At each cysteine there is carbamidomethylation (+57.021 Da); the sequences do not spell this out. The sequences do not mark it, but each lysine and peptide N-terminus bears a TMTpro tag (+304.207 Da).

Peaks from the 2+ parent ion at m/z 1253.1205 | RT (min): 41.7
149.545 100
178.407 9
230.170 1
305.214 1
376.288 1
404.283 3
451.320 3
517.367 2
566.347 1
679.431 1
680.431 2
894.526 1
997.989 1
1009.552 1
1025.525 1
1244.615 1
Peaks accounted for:
mz,ion
451.32,y1 +K
566.35,y2 +D
679.43,y3 +L
1025.53,y6 +GCE
404.28,b1 +V
517.37,b2 +L
680.43,b3 +Y
894.53,b5 +VD
1009.55,b6 +D
376.29,a1
1244.62,precursor-17^2+
305.21,intact tag
Possible peptides: {"VLYVDDNNENGCELDK": "90%"}
Elemental formula: C94[13C]14H171N23[15N]4O38S
Precursor error: -3.4 ppm
Share of listed intensity explained: 15%
Bonds covered: 9 of 15
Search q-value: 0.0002
From protein: Protein Tob1 (TOB1, P50616)
Protein positions: 111-126

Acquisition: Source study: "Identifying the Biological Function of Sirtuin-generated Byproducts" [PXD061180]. Source species: Homo sapiens. Experimental condition: strain: HCT116; material: cell lysate; extract: soluble fraction after 48-58 °C heat gradient; multiplexed treatments: water control, O-acetyl-ADP-ribose, ADP-ribose, nicotinamide, NAD, AMP (1 mM each). Protease: trypsin. Precursors were fragmented using HCD; instrument: Orbitrap Fusion Lumos.